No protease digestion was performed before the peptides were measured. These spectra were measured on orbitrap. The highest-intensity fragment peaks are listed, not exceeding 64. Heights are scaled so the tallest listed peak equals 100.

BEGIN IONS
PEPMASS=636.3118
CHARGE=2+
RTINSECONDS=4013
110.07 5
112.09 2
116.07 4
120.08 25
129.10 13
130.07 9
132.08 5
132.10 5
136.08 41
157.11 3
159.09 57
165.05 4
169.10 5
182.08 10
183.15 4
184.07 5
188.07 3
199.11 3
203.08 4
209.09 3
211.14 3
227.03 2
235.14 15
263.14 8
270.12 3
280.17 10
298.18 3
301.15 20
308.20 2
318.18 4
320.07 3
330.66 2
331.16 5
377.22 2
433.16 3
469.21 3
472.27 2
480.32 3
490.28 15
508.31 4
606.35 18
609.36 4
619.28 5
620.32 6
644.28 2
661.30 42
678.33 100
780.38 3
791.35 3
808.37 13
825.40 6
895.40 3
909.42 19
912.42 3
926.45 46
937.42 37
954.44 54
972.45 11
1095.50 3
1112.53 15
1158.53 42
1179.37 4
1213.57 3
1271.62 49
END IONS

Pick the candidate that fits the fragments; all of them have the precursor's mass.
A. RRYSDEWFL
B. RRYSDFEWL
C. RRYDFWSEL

Answer: B, RRYSDFEWL. b and y ion matches: 2 for A, 5 for B and 1 for C.

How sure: very strong, 99%
Peak annotations: 112.09 is imm(R-17) | 120.08 is imm(F) | 132.10 is y1 | 136.08 is imm(Y) | 159.09 is imm(W) | 318.18 is y2 | 330.66 is b5-18^2 | 331.16 is b5-17^2 | 469.21 is b7-17^2 | 661.30 is b5-17 | 678.33 is b5 | 808.37 is b6-17 | 825.40 is b6 | 926.45 is a7 | 937.42 is b7-17 | 954.44 is b7 | 1271.62 is prec